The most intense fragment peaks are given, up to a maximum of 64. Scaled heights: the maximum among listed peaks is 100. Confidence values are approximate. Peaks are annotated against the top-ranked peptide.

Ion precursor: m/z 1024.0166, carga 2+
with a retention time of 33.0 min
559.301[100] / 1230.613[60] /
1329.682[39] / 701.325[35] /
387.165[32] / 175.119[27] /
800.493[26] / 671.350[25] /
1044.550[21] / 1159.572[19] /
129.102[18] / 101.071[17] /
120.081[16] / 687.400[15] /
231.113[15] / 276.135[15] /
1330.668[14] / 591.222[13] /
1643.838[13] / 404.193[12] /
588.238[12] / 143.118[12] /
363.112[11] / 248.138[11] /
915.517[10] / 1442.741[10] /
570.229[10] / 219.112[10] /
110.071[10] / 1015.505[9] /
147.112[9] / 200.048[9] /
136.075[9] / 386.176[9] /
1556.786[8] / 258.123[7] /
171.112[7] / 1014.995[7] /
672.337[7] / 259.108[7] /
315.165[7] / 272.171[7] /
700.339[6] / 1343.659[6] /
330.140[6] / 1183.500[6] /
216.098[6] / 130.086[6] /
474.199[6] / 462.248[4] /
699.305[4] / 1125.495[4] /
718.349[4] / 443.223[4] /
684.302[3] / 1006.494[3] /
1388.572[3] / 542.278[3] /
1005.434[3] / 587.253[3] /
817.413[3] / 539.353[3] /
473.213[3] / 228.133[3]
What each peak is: y1 = 175.119, y4 = 462.248, y5 = 559.301, y6 = 687.400, y7 = 800.493, y8 = 915.517, y9 = 1044.550, y10 = 1159.572, y11 = 1230.613, y12 = 1329.682, y13 = 1442.741, y14 = 1556.786, y15 = 1643.838, b2 = 276.135, b3 = 404.193, b6 = 718.349, b7 = 817.413, y5-NH3 = 542.278, b2-H2O = 258.123, b2-NH3 = 259.108, b3-H2O = 386.176, b3-NH3 = 387.165, b4-H2O = 473.213, b4-NH3 = 474.199, b5-H2O = 587.253, b5-NH3 = 588.238, b6-H2O = 700.339, b6-NH3 = 701.325, a1 = 101.071, a2 = 248.138, p-H2O++ = 1014.995, p-NH3++ = 1015.505, int VA-CO = 143.118, int VA = 171.112, int QS = 216.098, int NL = 228.133, int SNL = 315.165, int QSN = 330.140, int QSNL = 443.223, imm(F) = 120.081
Best hit: QFQSNLVADEDLKPGMVR, probability 0.99
Chemical formula: C88H143N25O29S
Share of listed intensity explained: 75%
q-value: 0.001
Measured neutral mass: 2046.019 Da
Order taken from the database: Q1-F2, G15-V17

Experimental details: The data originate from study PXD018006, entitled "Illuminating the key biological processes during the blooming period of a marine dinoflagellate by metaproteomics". The sample was obtained from Prorocentrum donghaiense. Trypsin digestion, Strata-X C18 desalting, high-pH reversed-phase fractionation into 10 fractions, each analysed twice by nano-LC-MS/MS on a Q Exactive HF, data-dependent top-30 acquisition, label-free. The sample: material: cells (field phytoplankton); setting: coastal sea, dinoflagellate bloom area; extract: tryptic peptides, high-pH reversed-phase fraction. For digestion, trypsin was used. MS2 spectra: HCD, acquired on Q Exactive HF.